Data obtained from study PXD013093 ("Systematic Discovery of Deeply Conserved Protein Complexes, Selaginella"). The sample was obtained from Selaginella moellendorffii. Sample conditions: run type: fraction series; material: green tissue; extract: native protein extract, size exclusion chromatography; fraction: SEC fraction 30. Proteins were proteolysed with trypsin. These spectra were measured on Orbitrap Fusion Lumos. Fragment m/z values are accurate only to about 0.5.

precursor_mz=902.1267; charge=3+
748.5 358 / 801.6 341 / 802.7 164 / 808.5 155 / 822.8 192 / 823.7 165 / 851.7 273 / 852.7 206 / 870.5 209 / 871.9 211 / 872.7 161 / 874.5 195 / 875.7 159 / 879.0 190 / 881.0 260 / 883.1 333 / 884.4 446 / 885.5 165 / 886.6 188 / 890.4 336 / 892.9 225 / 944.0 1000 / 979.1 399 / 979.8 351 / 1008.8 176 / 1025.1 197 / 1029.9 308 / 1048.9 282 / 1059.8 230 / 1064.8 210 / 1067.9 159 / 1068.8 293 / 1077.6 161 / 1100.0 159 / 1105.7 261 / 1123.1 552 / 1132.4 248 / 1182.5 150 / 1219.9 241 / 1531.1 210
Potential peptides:
  [+42.0106]-AM[+15.9949]AEGETAPVLGSVAVVGAGASGLAAAYR | 90%
Modifications: acetylation on the N-terminus and oxidation on M2 | Formula: C116H190N32O40S | Bond coverage: 7 of 28 | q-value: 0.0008 | Neutral mass: 2703.358 Da | Order taken from the database: A1-E4, G5-E6, P9-V17, G18-A21, S22-L24, A25-R29
Annotated peaks:
- 748.5: b7
- 808.5: y8
- 944.0: y21(2+)
- 979.1: y22(2+)
- 1029.9: y23(2+)
- 1064.8: y12
- 1068.8: b24-18(2+)
- 1077.6: b24(2+)
- 1123.1: y25(2+)